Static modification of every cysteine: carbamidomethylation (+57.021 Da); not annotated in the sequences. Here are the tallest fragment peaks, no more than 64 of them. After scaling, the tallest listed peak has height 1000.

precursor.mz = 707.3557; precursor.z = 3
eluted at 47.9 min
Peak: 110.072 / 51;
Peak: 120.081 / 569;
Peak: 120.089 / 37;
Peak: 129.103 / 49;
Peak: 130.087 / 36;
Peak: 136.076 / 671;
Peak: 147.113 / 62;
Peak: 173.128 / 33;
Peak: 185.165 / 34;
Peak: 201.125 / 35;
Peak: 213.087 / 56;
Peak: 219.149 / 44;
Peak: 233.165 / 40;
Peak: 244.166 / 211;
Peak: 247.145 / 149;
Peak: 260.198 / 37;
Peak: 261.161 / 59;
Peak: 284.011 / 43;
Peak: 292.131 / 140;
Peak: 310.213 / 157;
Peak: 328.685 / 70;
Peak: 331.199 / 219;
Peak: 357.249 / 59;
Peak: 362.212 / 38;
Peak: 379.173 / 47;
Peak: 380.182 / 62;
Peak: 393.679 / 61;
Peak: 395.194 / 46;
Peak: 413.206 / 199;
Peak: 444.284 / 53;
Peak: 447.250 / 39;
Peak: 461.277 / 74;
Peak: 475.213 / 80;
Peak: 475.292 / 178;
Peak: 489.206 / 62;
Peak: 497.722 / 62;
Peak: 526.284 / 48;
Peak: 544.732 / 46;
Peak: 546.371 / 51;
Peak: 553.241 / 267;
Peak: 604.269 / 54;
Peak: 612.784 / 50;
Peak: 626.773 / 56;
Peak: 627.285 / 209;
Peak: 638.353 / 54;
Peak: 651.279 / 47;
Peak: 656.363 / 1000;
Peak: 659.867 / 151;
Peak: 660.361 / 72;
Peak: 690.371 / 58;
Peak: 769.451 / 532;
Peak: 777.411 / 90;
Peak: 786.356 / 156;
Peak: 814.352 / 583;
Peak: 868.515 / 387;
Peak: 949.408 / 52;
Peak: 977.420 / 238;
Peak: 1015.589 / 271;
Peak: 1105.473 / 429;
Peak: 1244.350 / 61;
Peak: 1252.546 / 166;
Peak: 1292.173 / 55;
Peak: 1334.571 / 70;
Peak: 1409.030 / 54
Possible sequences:
- NGVHEGGYYQFVIPDLSPK (almost certain, 99%)
Modified residues: none
Monoisotopic mass: 2119.0375 Da
Error: +3.7 ppm
Bonds covered: 10 of 18
Order not shown by the fragments: N1-Y8, P14-D15
Ion assignments: 110.07 = immonium H | 120.08 = immonium F | 129.10 = y1-H2O | 130.09 = y1-NH3 | 136.08 = immonium Y | 147.11 = y1 | 173.13 = int. LS-CO | 201.13 = int. LS | 213.09 = int. PD | 219.15 = int. FV-CO | 244.17 = y2 | 247.15 = int. FV | 292.13 = int. YQ | 310.21 = int. VIP | 328.69 = y6^2 | 331.20 = y3 | 413.21 = int. PDLS | 444.28 = y4 | 489.21 = b9^2 | 544.73 = b10-NH3^2 | 553.24 = b10^2 | 626.77 = b11^2 | 638.35 = y6-H2O | 656.36 = y6 | 769.45 = y7 | 786.36 = a8 | 814.35 = b8 | 868.52 = y8 | 977.42 = b9 | 1015.59 = y9 | 1105.47 = b10 | 1252.55 = b11 | 1334.57 = b12-NH3

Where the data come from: The sample was sourced from Homo sapiens. The experiment used HCD for fragmentation.